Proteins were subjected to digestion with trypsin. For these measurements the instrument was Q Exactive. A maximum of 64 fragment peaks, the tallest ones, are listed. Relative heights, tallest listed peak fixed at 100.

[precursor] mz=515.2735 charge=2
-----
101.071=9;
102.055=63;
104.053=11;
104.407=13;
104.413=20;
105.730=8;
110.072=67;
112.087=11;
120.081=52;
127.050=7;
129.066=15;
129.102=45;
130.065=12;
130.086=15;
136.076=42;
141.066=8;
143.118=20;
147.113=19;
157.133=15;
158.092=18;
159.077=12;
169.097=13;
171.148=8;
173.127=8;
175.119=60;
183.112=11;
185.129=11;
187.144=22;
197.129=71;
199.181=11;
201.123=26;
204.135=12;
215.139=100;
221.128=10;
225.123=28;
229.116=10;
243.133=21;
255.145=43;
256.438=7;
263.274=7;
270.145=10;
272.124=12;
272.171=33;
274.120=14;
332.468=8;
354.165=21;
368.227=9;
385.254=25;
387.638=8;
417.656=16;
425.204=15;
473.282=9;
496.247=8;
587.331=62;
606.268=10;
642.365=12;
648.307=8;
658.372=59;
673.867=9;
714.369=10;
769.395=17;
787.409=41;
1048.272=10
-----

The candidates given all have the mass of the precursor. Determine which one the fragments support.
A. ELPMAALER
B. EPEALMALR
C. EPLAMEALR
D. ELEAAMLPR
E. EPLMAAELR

Option D, ELEAAMLPR. For the b and y ions, the match counts are 3 for A, 1 for B, 1 for C, 7 for D and 1 for E.

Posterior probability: 99%
Matched peaks: 215.139: a2; 102.055: a1; 587.331: y5; 175.119: y1; 658.372: y6; 255.145: y2-NH3; 787.409: y7; 272.171: y2; 225.123: b2-H2O; 385.254: y3; 354.165: b3-H2O; 243.133: b2; 158.092: y1-NH3; 769.395: y7-H2O; 425.204: b4-H2O; 274.120: int AAM; 272.124: int EAA; 104.053: M immonium; 112.087: R-NH3 immonium; 368.227: y3-NH3